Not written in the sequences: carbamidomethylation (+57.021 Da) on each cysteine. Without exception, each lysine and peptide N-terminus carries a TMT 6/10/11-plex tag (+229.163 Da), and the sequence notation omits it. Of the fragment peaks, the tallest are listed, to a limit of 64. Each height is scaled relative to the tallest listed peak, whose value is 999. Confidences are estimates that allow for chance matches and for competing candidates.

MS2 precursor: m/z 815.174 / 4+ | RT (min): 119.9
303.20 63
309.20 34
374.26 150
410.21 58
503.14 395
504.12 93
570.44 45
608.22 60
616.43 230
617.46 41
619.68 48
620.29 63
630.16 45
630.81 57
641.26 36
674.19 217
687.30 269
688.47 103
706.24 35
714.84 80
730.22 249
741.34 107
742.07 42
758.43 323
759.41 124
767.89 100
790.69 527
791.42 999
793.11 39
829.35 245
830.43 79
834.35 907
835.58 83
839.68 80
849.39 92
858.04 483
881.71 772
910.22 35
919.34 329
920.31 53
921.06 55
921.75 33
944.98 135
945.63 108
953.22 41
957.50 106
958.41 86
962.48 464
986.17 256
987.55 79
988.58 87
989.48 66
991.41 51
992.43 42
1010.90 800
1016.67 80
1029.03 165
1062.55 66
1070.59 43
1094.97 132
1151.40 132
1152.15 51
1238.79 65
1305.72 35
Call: FHPEAALEHGYVPPNMPALQAAALEAQR (prob. 99%)
PTMs: only the fixed ones
Molecular formula: C144[13C]4H226N39[15N]O41S
Monoisotopic mass: 3256.6654 Da
Explained intensity: 73%
Bonds covered: 11 of 27
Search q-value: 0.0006
From protein: Mitogen-activated protein kinase (PAPYR_4431, A0ABQ8UNS7)
Species: Paratrimastix pyriformis
Neutral mass: 3256.667 Da
Explained peaks: 303.20 is y2 | 374.26 is y3 | 503.14 is y4 | 616.43 is y5 | 687.30 is y6 | 758.43 is y7 | 829.35 is y8 | 957.50 is y9 | 1070.59 is y10 | 1238.79 is y12 | 944.98 is b15++ | 1010.90 is b16++ | 674.19 is b16+++ | 1094.97 is b18++ | 730.22 is b18+++ | 1151.40 is b19++ | 767.89 is b19+++ | 834.35 is b21+++ | 858.04 is b22+++ | 881.71 is b23+++ | 919.34 is b24+++ | 962.48 is b25+++ | 986.17 is b26+++ | 741.34 is b11++ or y7-NH3 | 790.69 is y15++ or b12++ | 839.68 is y16++ or b13++ | 504.12 is y4 iso1 | 617.46 is y5 iso1 | 688.47 is y6 iso1 | 759.41 is y7 iso1 | 830.43 is y8 iso1

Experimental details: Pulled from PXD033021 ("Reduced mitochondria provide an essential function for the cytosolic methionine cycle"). The origin of the sample is Paratrimastix pyriformis. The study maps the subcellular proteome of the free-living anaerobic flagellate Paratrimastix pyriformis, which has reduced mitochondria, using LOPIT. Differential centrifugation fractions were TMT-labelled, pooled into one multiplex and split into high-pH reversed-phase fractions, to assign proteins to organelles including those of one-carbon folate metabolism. Sample details: material: cells; tmt channels: differential centrifugation subcellular fractions (LOPIT). The protease here was trypsin. Mass spectrometer Orbitrap Fusion, fragmentation CID. Fragment tolerance: 0.5 m/z.